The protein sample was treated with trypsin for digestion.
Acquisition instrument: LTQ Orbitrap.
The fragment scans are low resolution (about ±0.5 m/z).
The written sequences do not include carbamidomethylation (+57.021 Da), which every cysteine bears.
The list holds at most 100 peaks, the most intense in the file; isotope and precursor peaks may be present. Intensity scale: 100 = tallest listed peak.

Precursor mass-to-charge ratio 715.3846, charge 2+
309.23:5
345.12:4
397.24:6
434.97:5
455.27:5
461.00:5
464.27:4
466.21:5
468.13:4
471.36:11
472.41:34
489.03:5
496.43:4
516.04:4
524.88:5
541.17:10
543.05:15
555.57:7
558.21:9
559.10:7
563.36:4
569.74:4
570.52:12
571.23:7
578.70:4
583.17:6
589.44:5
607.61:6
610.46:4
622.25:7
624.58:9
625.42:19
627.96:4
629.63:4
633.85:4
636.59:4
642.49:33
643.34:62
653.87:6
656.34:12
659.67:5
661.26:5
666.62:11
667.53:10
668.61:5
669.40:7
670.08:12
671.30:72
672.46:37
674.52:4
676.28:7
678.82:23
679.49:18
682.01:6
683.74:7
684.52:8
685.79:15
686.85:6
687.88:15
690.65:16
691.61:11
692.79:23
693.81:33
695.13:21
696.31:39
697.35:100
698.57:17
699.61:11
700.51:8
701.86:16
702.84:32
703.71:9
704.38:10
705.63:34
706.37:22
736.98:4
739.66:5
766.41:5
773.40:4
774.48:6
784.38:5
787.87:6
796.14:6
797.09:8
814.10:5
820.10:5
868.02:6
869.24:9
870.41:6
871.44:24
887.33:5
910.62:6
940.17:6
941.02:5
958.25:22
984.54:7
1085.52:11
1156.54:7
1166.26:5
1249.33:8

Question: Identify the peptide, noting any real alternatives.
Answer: CLATLSQIAYQR[+6.0201]
Confidence: firm, 99%

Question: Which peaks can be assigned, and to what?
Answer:
309.23	y2+
472.41	y3+
543.05	y4+
656.34	y5+
784.38	y6+
871.44	y7+
984.54	y8+
1085.52	y9+
1156.54	y10+
345.12	b3+
887.33	b8+
958.25	b9+
1249.33	b11+
541.17	b5-H2O+
869.24	b8-H2O+
706.37	precursor-H2O++